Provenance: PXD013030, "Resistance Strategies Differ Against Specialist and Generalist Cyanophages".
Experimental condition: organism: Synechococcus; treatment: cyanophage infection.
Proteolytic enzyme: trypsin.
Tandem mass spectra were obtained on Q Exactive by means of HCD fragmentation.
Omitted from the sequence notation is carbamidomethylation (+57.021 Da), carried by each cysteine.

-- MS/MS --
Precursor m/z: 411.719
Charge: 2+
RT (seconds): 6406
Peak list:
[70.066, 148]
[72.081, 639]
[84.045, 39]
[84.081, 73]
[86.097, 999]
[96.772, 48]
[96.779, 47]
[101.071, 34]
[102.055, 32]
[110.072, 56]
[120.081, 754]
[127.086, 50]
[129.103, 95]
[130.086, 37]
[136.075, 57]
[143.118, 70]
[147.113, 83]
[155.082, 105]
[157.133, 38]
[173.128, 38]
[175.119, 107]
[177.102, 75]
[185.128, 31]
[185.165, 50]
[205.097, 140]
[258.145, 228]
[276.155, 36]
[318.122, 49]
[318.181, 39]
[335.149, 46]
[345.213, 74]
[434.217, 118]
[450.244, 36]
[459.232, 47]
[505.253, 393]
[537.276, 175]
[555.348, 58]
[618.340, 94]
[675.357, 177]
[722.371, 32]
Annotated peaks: 175.119 y1, 335.149 y2, 434.217 y3, 505.253 y4, 618.340 y5, 675.357 y6, 205.097 b2, 318.181 b3, 318.122 y2-17, 177.102 a2, 157.133 int(IA-28), 185.128 int(IA), 72.081 imm V, 86.097 imm L/I, 120.081 imm F
Best match: FGIAVCR
How sure: 99%
Other contenders: none found
Modified residues: only the fixed ones
Calculated mass: 821.4218 Da
Matched intensity: 68%
Bonds covered: 6 of 6
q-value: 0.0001
Observed mass: 821.423 Da